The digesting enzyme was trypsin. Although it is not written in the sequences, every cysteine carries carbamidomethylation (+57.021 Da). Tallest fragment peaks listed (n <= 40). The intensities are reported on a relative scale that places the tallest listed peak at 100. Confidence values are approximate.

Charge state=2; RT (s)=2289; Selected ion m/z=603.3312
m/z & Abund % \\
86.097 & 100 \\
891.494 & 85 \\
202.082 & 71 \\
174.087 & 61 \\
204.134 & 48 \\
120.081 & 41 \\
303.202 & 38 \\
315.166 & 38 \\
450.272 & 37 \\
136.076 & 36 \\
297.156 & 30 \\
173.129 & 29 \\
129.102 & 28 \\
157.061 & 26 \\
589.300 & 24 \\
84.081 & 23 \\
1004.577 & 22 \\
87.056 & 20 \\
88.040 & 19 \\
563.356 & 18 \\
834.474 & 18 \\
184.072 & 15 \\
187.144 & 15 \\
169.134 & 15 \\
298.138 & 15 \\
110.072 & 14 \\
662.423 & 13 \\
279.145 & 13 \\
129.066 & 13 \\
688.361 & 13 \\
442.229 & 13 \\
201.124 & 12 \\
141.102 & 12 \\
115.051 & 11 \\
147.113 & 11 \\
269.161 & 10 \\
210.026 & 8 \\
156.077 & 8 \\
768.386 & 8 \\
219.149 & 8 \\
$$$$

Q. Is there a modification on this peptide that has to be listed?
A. No, none to report.

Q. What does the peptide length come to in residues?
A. 12 residues in total.

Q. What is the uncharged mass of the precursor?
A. Computed: 1204.648 Da. Method: (m/z − 1.00728) × 2.

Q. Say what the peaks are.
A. 84.081 imm K-17 | 86.097 imm L/I | 87.056 a1 | 88.040 imm D | 115.051 int GG | 120.081 imm F | 129.102 y1-18 | 147.113 y1 | 173.129 int SL-28 | 174.087 a2 | 184.072 b2-18 | 201.124 int SL | 202.082 b2 | 204.134 y2 | 297.156 b3-18 | 298.138 b3-17 | 303.202 y3 | 315.166 b3 | 450.272 y4 | 563.356 y5 | 662.423 y6 | 834.474 y8 | 891.494 y9 | 1004.577 y10

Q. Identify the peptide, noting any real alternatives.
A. NSLGGDVLFVGK
Confidence in the match: almost certain, 99%
Other candidates: nothing close